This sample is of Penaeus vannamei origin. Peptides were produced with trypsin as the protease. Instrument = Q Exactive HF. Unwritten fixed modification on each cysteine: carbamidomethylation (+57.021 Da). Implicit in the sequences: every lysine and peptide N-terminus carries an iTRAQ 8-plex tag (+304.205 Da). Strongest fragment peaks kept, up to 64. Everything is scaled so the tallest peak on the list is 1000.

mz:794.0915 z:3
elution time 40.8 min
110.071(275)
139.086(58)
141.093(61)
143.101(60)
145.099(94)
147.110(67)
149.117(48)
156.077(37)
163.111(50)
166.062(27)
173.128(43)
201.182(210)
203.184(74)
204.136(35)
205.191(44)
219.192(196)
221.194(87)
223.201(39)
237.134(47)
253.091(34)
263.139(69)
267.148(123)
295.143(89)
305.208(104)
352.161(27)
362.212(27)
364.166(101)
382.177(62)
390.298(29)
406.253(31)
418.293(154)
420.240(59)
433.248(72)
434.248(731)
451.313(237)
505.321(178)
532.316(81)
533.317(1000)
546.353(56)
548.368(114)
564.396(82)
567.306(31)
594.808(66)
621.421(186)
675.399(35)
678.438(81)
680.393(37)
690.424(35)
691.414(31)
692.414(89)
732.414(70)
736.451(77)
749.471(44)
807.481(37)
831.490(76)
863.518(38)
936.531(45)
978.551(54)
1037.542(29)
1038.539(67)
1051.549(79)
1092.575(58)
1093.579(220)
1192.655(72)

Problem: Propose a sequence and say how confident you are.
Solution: IQEGVFDVHN[+0.9840]EAN[+0.9840]GIK, probability 99%

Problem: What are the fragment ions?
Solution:
- 110.071: imm H
- 352.161: internal-DVH
- 390.298: a1
- 418.293: b1
- 451.313: y1
- 546.353: b2
- 564.396: y2
- 594.808: y8^2
- 621.421: y3
- 675.399: b3
- 732.414: b4
- 736.451: y4
- 807.481: y5
- 831.490: b5
- 936.531: y6
- 978.551: b6
- 1051.549: y7
- 1093.579: b7
- 1192.655: b8

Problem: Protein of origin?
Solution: Ras-related protein Rab-2A (C7M84_021806, A0A3R7LR38), residues 125 to 140.